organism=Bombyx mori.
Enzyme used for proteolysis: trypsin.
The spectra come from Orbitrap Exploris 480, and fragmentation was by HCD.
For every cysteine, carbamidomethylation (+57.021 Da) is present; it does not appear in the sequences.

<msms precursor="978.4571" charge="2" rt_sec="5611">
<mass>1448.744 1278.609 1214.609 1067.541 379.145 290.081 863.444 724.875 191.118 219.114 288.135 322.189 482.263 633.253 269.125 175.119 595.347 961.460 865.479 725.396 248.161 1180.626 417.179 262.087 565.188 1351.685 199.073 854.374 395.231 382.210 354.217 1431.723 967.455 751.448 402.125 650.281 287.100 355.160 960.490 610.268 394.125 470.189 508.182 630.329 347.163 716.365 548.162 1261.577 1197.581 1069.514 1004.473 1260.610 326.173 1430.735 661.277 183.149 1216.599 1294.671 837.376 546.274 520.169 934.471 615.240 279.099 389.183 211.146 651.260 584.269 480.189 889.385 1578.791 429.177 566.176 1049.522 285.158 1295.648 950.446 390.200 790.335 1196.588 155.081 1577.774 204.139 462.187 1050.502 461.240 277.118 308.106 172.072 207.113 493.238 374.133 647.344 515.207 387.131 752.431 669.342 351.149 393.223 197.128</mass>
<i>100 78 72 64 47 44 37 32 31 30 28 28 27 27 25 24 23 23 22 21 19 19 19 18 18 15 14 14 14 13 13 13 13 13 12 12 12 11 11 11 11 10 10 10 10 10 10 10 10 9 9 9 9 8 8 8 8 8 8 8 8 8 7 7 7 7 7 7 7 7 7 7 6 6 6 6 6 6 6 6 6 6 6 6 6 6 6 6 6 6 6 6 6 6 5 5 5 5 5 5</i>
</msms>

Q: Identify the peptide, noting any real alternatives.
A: AFCEPGNISDNGVLSFTK
Match confidence: strong, 90%

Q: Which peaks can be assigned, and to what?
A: y2+ 248.161 | y3+ 395.231 | y4+ 482.263 | y5+ 595.347 | y8+ 865.479 | y10+ 1067.541 | y11+ 1180.626 | y12+ 1294.671 | y13+ 1351.685 | y14+ 1448.744 | y14++ 724.875 | y15+ 1577.774 | b2+ 219.114 | b3+ 379.145 | b8+ 889.385 | y10-H2O+ 1049.522 | y14-H2O+ 1430.735 | y14-NH3+ 1431.723 | y14-NH3++ 716.365 | a2+ 191.118 | a3+ 351.149 | int. PGN 269.125 | int. GNI 285.158 | int. DNG 287.100 | int. SDNG 374.133 | int. PGNI 382.210 | int. PGNISD 584.269 | y15+ iso1 1578.791

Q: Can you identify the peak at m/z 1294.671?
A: The ion at m/z 1294.671 is y12+, corresponding to the last 12 residues (NISDNGVLSFTK), charge 1+.

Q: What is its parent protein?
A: Tyrosine--tRNA ligase (A0A8R2M539), residues 245 to 262 (other genes whose proteins hold it: 1).

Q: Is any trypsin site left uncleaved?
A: There are none.

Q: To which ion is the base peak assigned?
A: The annotation at m/z 1448.744 is y14+, which stands for the last 14 residues (PGNISDNGVLSFTK), charge 1+.